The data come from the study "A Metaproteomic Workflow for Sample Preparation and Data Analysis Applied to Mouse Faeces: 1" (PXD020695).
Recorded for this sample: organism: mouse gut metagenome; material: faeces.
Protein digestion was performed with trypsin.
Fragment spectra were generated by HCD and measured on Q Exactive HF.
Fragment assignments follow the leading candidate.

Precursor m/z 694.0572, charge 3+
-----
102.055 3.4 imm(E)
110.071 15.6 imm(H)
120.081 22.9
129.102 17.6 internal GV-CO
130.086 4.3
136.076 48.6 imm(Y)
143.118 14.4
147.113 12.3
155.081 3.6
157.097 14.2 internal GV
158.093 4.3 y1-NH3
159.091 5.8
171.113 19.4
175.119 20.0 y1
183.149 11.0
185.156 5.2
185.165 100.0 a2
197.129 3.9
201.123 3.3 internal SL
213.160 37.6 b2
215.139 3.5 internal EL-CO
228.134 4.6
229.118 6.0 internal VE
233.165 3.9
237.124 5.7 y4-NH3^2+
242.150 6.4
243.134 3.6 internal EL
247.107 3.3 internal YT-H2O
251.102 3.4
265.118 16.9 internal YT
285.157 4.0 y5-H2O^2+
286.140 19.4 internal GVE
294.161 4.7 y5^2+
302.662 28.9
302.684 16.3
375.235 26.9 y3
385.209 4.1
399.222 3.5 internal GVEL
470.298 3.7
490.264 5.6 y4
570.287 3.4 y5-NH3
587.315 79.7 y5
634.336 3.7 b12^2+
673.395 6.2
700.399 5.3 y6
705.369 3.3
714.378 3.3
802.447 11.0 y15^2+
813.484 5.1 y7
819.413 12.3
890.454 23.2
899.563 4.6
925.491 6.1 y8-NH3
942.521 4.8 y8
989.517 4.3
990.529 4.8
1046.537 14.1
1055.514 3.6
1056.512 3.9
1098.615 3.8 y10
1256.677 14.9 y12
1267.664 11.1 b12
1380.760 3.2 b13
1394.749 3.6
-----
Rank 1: IVYTPIHGTGVELIPDSLR - 0.99
Chemical formula: C95H154N24O28; Precursor mass error: +6.4 ppm; Share of listed intensity explained: 67%; Cleavages seen: 11 of 18; Observed mass: 2079.150 Da